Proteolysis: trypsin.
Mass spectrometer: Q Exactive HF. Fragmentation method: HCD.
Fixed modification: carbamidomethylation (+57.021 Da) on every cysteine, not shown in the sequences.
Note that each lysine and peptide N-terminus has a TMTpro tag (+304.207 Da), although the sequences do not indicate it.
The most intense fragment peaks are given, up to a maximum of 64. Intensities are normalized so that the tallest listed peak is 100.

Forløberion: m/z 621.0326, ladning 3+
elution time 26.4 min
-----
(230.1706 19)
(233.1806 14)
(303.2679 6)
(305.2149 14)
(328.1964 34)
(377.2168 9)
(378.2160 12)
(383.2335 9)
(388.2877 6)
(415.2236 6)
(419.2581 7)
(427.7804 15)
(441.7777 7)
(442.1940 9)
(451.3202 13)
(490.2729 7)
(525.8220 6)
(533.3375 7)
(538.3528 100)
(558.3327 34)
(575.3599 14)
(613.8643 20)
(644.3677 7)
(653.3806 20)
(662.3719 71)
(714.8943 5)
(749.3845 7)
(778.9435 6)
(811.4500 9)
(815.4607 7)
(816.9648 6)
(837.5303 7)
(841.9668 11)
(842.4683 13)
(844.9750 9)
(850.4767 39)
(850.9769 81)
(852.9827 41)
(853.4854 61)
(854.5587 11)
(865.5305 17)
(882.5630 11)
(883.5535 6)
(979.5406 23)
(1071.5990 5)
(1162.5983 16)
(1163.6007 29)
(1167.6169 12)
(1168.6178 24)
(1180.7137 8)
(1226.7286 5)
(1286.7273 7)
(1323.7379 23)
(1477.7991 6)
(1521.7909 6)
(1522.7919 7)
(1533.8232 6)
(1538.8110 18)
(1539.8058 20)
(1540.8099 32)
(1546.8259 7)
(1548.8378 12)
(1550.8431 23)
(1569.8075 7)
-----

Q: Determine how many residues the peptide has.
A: 12 amino acid residues.

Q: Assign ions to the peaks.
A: 451.3202 (y1 +K), 538.3528 (y2 +S), 653.3806 (y3 +N(deam)), 811.4500 (y5 +GT), 979.5406 (y7 +PA), 490.2729 (y7^2), 1286.7273 (y10 +PPL), 419.2581 (b1 +N), 575.3599 (b2 +R), 441.7777 (b5^2 +PPL), 525.8220 (b7^2 +PA), 1323.7379 (b10 +GTN(deam)), 662.3719 (b10^2), 558.3327 (b2-17), 328.1964 (b3-17^2), 865.5305 (b5-17), 442.1940 (internal PAGTN(deam)), 305.2149 (cleaved tag)

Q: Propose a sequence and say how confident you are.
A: NRPPLPAGTN(deam)SK
Est. probability: 99%

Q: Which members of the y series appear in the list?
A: y1, y2, y3, y5, y7 and y10.

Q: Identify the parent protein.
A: Lamina-associated polypeptide 2, isoform alpha (TMPO, P42166), residues 49 to 60.

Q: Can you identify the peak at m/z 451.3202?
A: m/z 451.3202 represents y1, namely the last residue (K), charge 1+.

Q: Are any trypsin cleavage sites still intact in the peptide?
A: Missed sites: 0.